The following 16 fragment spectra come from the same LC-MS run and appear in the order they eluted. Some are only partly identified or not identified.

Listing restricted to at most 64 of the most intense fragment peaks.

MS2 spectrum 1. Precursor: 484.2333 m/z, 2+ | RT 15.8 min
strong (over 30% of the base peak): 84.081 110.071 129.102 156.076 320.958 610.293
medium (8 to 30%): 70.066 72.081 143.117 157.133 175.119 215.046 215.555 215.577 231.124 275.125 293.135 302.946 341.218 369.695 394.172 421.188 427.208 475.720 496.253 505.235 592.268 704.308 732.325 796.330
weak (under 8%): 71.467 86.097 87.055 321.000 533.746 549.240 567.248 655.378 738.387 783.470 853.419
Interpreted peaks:
y1 +R: 175.119
y4 +SSF: 496.253
y5 +N: 610.293
y6 +K: 738.387
y6^2: 369.695
y7 +D: 853.419
y7^2: 427.208
a1: 87.055
p-NH3^2: 475.720
Imm-K-NH3: 84.081
Candidate: NDKNSSFR
Estimated probability: 99%

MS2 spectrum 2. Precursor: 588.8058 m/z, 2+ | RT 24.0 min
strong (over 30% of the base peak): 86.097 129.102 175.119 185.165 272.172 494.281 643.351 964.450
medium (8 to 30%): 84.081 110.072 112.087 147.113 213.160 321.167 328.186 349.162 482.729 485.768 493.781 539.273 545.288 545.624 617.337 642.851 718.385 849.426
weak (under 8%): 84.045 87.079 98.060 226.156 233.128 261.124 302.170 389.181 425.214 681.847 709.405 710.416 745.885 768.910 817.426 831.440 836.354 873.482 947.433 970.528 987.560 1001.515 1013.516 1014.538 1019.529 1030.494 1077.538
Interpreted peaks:
y1 +K: 147.113
y5: 617.337
y6 +T: 718.385
y7 +M: 849.426
y7^2: 425.214
y8 +D: 964.450
y8^2: 482.729
y9 +I: 1077.538
y9^2: 539.273
b2 +VI: 213.160
b3 +D: 328.186
b9: 1030.494
y1-H2O: 129.102
y8-NH3: 947.433
a2: 185.165
Imm-E-H2O: 84.045
Imm-K-NH3: 84.081
Imm-L/I: 86.097
Imm-R-NH3: 112.087
Candidate: VIDMTGREQK
Estimated probability: 99%

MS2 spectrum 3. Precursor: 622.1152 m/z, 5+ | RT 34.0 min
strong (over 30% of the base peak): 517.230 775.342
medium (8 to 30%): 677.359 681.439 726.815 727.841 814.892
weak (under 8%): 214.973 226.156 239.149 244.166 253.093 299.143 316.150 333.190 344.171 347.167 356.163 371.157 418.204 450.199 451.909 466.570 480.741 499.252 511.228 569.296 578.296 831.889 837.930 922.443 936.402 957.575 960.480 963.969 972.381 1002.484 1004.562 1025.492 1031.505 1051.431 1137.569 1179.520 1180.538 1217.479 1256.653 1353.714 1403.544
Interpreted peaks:
y9: 960.480
y9^2: 480.741
y10 +A: 1031.505
y12 +PK: 1256.653
y13 +P: 1353.714
y13^2: 677.359
y13^3: 451.909
y16^2 +PSH: 837.930
y18^2 +HD: 963.969
b5-H2O^2: 299.143
b6-H2O^2: 356.163
b8-NH3: 922.443
Candidate: QTFTHNPLLQHDPSHPPKAPNSNNSSIK
Estimated probability: 60%
Probable co-eluting peptide: SDLPGSEKDNEDGSTWK, 3+, precursor 622.28. Ions: b3 316.150, y2 333.190, y5 578.296, y8 936.402, y9 1051.431, y10 1179.520

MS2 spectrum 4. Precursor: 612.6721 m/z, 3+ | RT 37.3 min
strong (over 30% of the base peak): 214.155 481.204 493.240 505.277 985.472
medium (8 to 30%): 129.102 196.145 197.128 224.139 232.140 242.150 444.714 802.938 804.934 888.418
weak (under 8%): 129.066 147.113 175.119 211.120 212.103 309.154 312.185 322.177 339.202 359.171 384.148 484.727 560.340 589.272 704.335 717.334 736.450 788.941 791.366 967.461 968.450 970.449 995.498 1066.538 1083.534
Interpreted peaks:
y1 +R: 175.119
y2 +G: 232.140
y5 +PME: 589.272
y6 +Q: 717.334
y6^2: 359.171
y14^2: 804.934
b6^2: 312.185
b7 +I: 736.450
b10^2 +LNR: 560.340
b14^2: 802.938
y8-NH3: 970.449
y9-NH3: 1083.534
b2-NH3: 211.120
Candidate: ARGPIQILNRQPMEGR
Estimated probability: 90%

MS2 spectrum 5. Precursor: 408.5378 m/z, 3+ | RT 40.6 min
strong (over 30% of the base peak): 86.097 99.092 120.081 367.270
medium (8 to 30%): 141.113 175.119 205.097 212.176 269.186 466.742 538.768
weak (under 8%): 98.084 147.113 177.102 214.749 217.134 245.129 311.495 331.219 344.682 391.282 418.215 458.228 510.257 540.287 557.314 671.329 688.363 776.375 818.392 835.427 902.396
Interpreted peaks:
y1 +R: 175.119
y2 +R: 331.219
y4 +PE: 557.314
y5^2 +M: 344.682
y6 +F: 835.427
y6^2: 418.215
y7^2 +P: 466.742
y7^3: 311.495
y8^2 +S: 510.257
y9^2 +G: 538.768
b2 +FG: 205.097
y4-NH3: 540.287
y5-NH3: 671.329
y6-NH3: 818.392
y7-NH3^2: 458.228
a2: 177.102
internal-PF-CO: 217.134
internal-PF: 245.129
Imm-F: 120.081
Candidate: FGSPFMPERR
Estimated probability: 99%

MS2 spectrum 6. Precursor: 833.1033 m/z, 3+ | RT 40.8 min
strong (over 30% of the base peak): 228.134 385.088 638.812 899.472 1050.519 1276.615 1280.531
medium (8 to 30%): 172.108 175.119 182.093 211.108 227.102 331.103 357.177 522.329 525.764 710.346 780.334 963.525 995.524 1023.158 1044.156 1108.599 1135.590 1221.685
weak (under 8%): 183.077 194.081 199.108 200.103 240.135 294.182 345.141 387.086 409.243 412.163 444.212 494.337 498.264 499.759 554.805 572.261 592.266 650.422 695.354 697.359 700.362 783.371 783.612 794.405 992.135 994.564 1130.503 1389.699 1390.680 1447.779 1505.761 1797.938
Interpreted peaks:
y2 +FK: 294.182
y6: 710.346
y9 +PKD: 1050.519
y9^2: 525.764
y11 +PE: 1276.615
y11^2: 638.812
y12 +I: 1389.699
y12^2: 695.354
y16: 1797.938
y16^2: 899.472
y17^2 +K: 963.525
y20^2 +ESQ: 1135.590
b2 +VQ: 228.134
b3 +E: 357.177
b4 +S: 444.212
b5 +Q: 572.261
b6 +K: 700.362
b9 +PPT: 995.524
b9^2: 498.264
b10 +L: 1108.599
b10^2: 554.805
b11 +I: 1221.685
b13 +PE: 1447.779
b2-NH3: 211.108
internal-PT: 199.108
internal-PE: 227.102
internal-QES: 345.141
internal-PPTL: 409.243
internal-PPTLI: 522.329
Candidate: VQESQKPPTLIPEPKDSQSNFK
Estimated probability: 99%

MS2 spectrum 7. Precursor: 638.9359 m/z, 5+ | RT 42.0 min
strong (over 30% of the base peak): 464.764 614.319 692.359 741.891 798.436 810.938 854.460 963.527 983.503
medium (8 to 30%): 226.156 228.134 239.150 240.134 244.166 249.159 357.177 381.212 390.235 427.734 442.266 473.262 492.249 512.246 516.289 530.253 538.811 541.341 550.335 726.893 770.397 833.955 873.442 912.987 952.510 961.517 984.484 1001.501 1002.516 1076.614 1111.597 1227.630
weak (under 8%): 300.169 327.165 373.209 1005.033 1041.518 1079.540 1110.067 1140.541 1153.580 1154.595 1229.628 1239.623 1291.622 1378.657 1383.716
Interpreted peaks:
y4: 390.235
y9^2: 464.764
y12 +PSD: 1227.630
y12^2: 614.319
y14^2 +PK: 726.893
y16^2 +PA: 810.938
y17^2 +S: 854.460
y22^2: 1110.067
y23^2 +S: 1153.580
b2 +IN: 228.134
b3 +E: 357.177
y4-NH3: 373.209
internal-GNK: 300.169
internal-PDGNK: 512.246
Candidate: INEWLTKSPDGNKSPAPKPSDLRPGDVSGK
Estimated probability: 90%

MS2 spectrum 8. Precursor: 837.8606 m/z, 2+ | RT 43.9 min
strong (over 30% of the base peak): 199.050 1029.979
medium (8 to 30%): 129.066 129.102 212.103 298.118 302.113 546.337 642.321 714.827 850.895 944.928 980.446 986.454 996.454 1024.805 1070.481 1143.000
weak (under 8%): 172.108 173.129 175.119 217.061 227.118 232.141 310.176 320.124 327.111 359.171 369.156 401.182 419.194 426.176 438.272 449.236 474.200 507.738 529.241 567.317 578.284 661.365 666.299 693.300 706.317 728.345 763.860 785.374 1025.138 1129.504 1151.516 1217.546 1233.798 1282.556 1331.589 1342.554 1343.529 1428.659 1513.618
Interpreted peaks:
y2 +YK: 310.176
y3 +K: 438.272
y4 +E: 567.317
y8: 1070.481
y9 +F: 1217.546
y10 +N: 1331.589
y10^2: 666.299
y11 +P: 1428.659
y11^2: 714.827
y1-H2O: 129.102
y11-NH3^2: 706.317
Candidate: MDPNFMENEEKYK
Estimated probability: 90%

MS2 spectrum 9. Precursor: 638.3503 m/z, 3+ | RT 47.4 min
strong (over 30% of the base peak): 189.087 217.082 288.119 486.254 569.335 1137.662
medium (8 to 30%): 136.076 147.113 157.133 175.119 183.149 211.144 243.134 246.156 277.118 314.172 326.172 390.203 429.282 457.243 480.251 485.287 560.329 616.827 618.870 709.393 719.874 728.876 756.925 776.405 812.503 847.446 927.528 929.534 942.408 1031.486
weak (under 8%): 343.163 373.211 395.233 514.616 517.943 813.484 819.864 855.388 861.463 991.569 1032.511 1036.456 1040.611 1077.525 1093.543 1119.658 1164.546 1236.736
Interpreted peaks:
y1 +K: 147.113
y4 +PGK: 429.282
y8: 812.503
y9 +D: 927.528
y10 +I: 1040.611
y11 +P: 1137.662
y11^2: 569.335
y12 +V: 1236.736
y12^2: 618.870
y14^2 +EF: 756.925
b2 +SE: 217.082
b3 +A: 288.119
y11-H2O: 1119.658
y11-H2O^2: 560.329
a2: 189.087
internal-PI-CO: 183.149
internal-PI: 211.144
internal-LE: 243.134
internal-EF: 277.118
internal-EAL: 314.172
internal-PID: 326.172
internal-LEF: 390.203
Candidate: SEALEFVPIDSPKAPGKK
Estimated probability: 99%

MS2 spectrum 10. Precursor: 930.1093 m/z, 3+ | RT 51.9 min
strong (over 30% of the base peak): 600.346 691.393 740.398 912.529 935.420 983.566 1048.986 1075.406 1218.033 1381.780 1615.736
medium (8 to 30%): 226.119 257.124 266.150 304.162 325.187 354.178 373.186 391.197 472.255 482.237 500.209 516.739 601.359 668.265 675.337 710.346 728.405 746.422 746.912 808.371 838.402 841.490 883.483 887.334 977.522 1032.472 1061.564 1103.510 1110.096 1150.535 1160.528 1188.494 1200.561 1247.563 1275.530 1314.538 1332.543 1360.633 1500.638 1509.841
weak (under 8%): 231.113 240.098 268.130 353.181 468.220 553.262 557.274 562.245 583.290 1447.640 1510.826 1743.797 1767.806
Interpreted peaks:
y2 +ER: 304.162
y4 +EE: 562.245
y5 +L: 675.337
y9: 1103.510
y12 +SQE: 1447.640
y14 +PA: 1615.736
y14^2: 808.371
y15 +Q: 1743.797
y18^2 +PQQ: 1048.986
b4: 391.197
b4-H2O: 373.186
b5-H2O: 472.255
Candidate: AAFTVTTPQQQPASQEYGAHLEEER
Estimated probability: 90%

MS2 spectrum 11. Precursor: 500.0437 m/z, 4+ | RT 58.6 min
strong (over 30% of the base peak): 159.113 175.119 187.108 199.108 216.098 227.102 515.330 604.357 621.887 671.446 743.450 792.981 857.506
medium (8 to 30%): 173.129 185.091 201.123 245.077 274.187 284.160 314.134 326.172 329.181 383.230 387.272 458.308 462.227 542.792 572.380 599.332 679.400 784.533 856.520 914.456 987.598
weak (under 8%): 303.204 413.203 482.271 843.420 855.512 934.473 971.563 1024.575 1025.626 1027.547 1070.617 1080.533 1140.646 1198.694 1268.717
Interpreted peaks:
y1 +R: 175.119
y2 +V: 274.187
y3 +I: 387.272
y4 +A: 458.308
y5 +G: 515.330
y9: 987.598
y11^2 +VR: 621.887
y12^2 +D: 679.400
y13^2 +K: 743.450
y14^2 +V: 792.981
y15^2 +E: 857.506
y16^3 +P: 604.357
b2 +VS: 187.108
b3 +P: 284.160
b4 +E: 413.203
a2: 159.113
internal-SP: 185.091
internal-PE-CO: 199.108
internal-PE: 227.102
internal-SPE: 314.134
internal-PEV: 326.172
Candidate: VSPEVKDVRPYIVGAIVR
Estimated probability: 99%

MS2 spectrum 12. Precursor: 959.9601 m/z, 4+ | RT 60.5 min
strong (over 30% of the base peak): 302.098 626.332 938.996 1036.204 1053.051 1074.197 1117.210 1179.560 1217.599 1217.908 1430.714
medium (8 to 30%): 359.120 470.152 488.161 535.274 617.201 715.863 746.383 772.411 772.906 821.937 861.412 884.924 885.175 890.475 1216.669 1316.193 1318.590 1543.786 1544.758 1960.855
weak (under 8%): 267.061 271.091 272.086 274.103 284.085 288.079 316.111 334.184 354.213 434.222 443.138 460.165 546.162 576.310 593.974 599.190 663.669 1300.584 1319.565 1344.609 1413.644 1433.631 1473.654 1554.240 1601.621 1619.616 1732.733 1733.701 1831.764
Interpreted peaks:
y6: 746.383
y12: 1430.714
y12^2: 715.863
y13 +I: 1543.786
y13^2: 772.411
y14^2 +V: 821.937
y15^2 +H: 890.475
y15^3: 593.974
y16^2 +P: 938.996
y16^3: 626.332
y18^2 +VE: 1053.051
y21^2 +TLI: 1216.669
y28^3: 1074.197
y29^3 +E: 1117.210
y32^3 +DGE: 1217.599
b3 +DAD: 302.098
b4 +G: 359.120
b5 +E: 488.161
b6 +E: 617.201
b16: 1732.733
b18 +VE: 1960.855
y3-H2O: 354.213
b3-H2O: 284.085
b5-H2O: 470.152
b6-H2O: 599.190
b15-H2O: 1601.621
b24-H2O^2: 1300.584
a3: 274.103
a5: 460.165
internal-GEE: 316.111
Candidate: DADGEEDDTEEAKTLIVEPHVIPNRGPYPYNQPK
Estimated probability: 90%

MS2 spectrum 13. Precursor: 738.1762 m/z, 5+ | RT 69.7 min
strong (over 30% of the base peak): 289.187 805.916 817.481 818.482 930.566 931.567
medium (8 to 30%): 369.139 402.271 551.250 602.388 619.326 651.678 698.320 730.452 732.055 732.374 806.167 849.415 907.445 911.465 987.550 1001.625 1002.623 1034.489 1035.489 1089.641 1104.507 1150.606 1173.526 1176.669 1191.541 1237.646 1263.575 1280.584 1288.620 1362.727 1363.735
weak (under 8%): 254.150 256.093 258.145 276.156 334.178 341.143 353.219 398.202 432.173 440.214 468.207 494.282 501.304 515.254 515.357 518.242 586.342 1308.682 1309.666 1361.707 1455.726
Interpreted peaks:
y2 +EK: 276.156
y9: 987.550
y9^2: 494.282
y10 +Y: 1150.606
y11 +S: 1237.646
y11^2: 619.326
y12 +A: 1308.682
y13 +F: 1455.726
b4: 369.139
b5 +V: 468.207
y2-H2O: 258.145
y17-H2O^2: 911.465
b6-H2O: 551.250
b7-H2O: 698.320
a5: 440.214
Candidate: (-17.03)-QAGEVTFADAHRPKLNEGVVEFASYGDLKNAIEK
Estimated probability: 60%
Probable co-eluting peptide: VFSSEQGLGESSALSQSIIAAK, 3+, precursor 737.05. Ions: y3 289.187, b3 334.178, y4 402.271, y5 515.357, y6 602.388, y7 730.452, y8 817.481, y9 930.566

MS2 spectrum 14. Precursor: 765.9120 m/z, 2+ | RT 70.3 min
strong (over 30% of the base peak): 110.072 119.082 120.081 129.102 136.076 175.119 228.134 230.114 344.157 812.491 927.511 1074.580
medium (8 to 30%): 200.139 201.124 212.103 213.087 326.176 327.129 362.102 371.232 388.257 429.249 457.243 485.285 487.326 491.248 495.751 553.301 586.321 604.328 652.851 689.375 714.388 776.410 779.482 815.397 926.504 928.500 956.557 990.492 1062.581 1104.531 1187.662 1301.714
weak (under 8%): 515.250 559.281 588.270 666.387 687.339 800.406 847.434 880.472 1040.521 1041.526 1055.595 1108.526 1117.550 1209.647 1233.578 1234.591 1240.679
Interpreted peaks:
y3 +QIK: 388.257
y4 +V: 487.326
y7 +PEV: 812.491
y8 +D: 927.511
y9 +F: 1074.580
y10 +L: 1187.662
y11 +N: 1301.714
b2 +TQ: 230.114
b3 +N: 344.157
b4 +L: 457.243
y1-H2O: 129.102
y3-NH3: 371.232
b2-H2O: 212.103
b2-NH3: 213.087
b3-NH3: 327.129
a4: 429.249
internal-PEVVQ: 553.301
internal-PEVVQI: 666.387
Imm-F: 120.081
Candidate: TQNLFDPEVVQIK
Estimated probability: 99%

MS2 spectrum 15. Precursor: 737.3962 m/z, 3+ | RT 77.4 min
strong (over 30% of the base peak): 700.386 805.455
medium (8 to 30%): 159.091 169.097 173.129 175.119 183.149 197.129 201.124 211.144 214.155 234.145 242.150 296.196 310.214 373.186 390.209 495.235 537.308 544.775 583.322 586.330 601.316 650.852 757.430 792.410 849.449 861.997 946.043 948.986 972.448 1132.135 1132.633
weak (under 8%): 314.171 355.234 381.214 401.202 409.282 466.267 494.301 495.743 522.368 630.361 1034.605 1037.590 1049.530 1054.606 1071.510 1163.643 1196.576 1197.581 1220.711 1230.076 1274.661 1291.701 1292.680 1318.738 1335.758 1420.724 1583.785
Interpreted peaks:
y5: 630.361
y8 +YLK: 1034.605
y9 +E: 1163.643
y10 +Q: 1291.701
y11 +E: 1420.724
y12 +Y: 1583.785
y12^2: 792.410
y15^2 +AEI: 948.986
b2 +LS: 201.124
y10-NH3: 1274.661
b3-H2O: 296.196
a2: 173.129
Candidate: LSLAEIYEQEYLKLNQQK
Estimated probability: 90%

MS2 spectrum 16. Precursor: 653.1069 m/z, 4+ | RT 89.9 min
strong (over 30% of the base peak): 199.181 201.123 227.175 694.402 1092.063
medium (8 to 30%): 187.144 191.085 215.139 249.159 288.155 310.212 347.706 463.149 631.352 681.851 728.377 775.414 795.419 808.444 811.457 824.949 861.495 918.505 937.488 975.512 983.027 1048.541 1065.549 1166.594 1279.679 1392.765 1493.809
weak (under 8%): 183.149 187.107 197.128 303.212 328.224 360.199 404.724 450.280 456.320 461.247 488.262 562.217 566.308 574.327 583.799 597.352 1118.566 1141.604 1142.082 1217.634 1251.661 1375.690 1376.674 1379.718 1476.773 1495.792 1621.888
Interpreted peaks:
y2 +RK: 303.212
y3 +F: 450.280
y4 +F: 597.352
y5 +P: 694.402
y5^2: 347.706
y6 +N: 808.444
y6^2: 404.724
y7 +E: 937.488
y8 +Q: 1065.549
y9 +T: 1166.594
y9^2: 583.799
y10 +L: 1279.679
y11 +L: 1392.765
y12 +T: 1493.809
y13 +K: 1621.888
y13^2: 811.457
y14^3 +V: 574.327
y15^2 +D: 918.505
y16^2 +E: 983.027
y17^2 +M: 1048.541
y18^2 +S: 1092.063
y18^3: 728.377
y19^2 +V: 1141.604
b2 +II: 227.175
b3 +T: 328.224
b11: 1217.634
y12-NH3: 1476.773
b3-H2O: 310.212
a2: 199.181
internal-VS: 187.107
internal-IT-CO: 187.144
internal-IT-H2O: 197.128
internal-TV: 201.123
internal-IT: 215.139
internal-TVS: 288.155
internal-KTLL: 456.320
internal-SMED: 463.149
Candidate: IITVSMEDVKTLLTQENPFFRK
Estimated probability: 99%

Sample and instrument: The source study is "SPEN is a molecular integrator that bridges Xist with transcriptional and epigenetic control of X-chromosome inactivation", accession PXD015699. Sample organism: Mus musculus. Conditions of this sample: material: nuclear extract; extract: GFP-trap immunoprecipitate. The sample was digested using trypsin. These are HCD spectra acquired on Q Exactive HF-X.